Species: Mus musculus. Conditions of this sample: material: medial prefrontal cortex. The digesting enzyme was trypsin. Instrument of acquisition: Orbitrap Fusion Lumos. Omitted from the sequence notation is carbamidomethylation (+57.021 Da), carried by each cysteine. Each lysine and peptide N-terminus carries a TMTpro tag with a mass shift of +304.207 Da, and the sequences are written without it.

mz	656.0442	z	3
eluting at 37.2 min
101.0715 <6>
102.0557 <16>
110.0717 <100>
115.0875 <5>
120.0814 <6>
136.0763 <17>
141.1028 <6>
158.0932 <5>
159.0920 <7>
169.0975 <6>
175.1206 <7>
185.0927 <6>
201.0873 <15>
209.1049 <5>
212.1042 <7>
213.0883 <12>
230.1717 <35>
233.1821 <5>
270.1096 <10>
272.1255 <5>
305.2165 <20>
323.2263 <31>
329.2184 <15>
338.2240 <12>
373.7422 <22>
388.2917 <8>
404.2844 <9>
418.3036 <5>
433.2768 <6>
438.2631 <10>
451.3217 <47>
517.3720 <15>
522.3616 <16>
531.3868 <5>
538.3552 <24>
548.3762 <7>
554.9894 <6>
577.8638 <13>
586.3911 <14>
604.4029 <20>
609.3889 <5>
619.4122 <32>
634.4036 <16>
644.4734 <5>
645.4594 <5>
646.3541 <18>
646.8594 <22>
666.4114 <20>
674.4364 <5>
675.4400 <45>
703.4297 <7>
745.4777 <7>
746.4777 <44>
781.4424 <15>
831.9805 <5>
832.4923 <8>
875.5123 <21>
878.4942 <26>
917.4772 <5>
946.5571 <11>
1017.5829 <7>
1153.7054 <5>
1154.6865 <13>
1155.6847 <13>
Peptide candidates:
1. VLSAAEAAAPDGASK (very strong, 99%)
PTMs: only the fixed ones
Calculated mass: 1965.1028 Da
Error: +4.0 ppm
Share of listed intensity explained: 44%
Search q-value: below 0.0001
Taxon: Mus musculus
Neutral mass: 1965.111 Da
Interpreted peaks: 102.0557 = immonium E | 270.1096 = int. PDG | 272.1255 = int. AAE | 305.2165 = intact tag | 404.2844 = b1 | 451.3217 = y1 | 517.3720 = b2 | 538.3552 = y2 | 586.3911 = b3-H2O | 604.4029 = b3 | 609.3889 = y3 | 646.3541 = y11²⁺ | 646.8594 = y11²⁺ iso1 | 666.4114 = y4 | 675.4400 = b4 | 746.4777 = b5 | 781.4424 = y5 | 875.5123 = b6 | 878.4942 = y6 | 946.5571 = b7 | 1017.5829 = b8